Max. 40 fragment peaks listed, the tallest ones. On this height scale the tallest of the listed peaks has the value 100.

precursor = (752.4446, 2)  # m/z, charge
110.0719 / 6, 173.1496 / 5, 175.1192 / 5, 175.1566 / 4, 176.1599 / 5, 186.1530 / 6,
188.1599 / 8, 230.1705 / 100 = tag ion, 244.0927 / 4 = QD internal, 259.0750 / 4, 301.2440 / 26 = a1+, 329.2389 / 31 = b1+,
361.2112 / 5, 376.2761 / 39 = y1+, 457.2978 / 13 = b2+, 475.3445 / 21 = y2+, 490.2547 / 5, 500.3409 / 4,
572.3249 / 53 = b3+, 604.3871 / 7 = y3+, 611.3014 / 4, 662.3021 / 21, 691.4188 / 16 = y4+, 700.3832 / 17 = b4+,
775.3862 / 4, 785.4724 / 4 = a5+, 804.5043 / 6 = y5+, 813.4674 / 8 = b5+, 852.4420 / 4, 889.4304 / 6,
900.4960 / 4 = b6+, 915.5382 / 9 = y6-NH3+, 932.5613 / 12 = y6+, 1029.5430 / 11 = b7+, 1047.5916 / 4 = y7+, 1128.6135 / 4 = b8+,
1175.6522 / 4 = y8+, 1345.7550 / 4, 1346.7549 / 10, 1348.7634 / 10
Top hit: [+229.1629]-VQDQLSEVK[+229.1629] (secure)
Modifications: a TMT 6/10/11-plex tag on the N-terminus and a TMT 6/10/11-plex tag on K9
Elemental formula: C60[13C]8H116N14[15N]2O21
Theoretical neutral mass: 1502.8710 Da
Error: +2.4 ppm
Matched intensity: 77%
Cleavages seen: 8 of 8
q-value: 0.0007

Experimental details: The sample was prepared from Mus musculus. Muscle cryosections lysed in SDS, filter-aided digestion with trypsin, TMT10plex labelling, IPG-IEF pH 3.7-4.9 peptide fractionation; nanoLC C18 with DMSO/formic acid gradient, Q Exactive data-dependent top-5 HCD. Sample conditions: strain: C57BL/6 background; material: tibialis anterior muscle; health: mixed: healthy and Duchenne muscular dystrophy models; time: 16 weeks of age; multiplexed genotypes: wild type, mdx, mdx52 (3 mice each); fraction: IEF fraction 43. Proteolytic enzyme: trypsin. Instrument: Q Exactive; fragmentation: HCD.